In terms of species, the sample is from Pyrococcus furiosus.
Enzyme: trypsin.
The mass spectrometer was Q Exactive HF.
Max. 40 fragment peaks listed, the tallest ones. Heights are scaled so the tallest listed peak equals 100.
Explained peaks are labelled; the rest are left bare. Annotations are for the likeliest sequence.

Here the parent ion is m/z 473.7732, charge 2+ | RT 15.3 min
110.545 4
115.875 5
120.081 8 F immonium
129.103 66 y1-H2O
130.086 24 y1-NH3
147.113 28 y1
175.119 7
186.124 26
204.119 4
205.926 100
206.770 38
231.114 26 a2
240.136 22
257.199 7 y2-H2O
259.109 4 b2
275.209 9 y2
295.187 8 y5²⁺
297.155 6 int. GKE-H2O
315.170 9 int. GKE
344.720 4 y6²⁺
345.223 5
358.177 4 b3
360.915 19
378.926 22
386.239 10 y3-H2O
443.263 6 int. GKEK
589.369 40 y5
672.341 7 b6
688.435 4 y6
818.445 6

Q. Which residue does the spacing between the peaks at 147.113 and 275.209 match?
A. The match is lysine (K): gap 128.096, residue mass 128.095.

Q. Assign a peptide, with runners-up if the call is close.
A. (-17.03)-QFVGKEKK
Certainty: 99%

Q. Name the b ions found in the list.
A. b2, b3 and b6.

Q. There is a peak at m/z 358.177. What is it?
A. The peak at m/z 358.177 is assigned to b3, which represents the first 3 residues (QFV), charge 1+.